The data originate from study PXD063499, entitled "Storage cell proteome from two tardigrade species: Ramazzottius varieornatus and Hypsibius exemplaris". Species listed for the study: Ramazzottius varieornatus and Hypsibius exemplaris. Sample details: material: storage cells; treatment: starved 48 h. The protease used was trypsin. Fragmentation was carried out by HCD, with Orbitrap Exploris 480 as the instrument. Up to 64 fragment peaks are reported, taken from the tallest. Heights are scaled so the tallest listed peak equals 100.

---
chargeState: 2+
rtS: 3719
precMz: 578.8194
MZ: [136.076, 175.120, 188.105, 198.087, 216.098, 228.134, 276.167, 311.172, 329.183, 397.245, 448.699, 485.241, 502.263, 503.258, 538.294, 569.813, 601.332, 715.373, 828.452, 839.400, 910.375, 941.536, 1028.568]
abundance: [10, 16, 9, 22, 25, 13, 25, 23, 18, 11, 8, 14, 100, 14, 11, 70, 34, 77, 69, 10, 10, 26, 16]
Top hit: QSIINVPETR (0.50); QSILNVPETR (0.50)
Ion assignments for the first candidate:
m/z 175.120: y1+
m/z 276.167: y2+
m/z 502.263: y4+
m/z 601.332: y5+
m/z 715.373: y6+
m/z 828.452: y7+
m/z 941.536: y8+
m/z 1028.568: y9+
m/z 216.098: b2+
m/z 329.183: b3+
m/z 485.241: y4-NH3+
m/z 198.087: b2-H2O+
m/z 311.172: b3-H2O+
m/z 538.294: b5-H2O+
m/z 188.105: a2+
m/z 569.813: precursor-H2O++
m/z 228.134: int. IN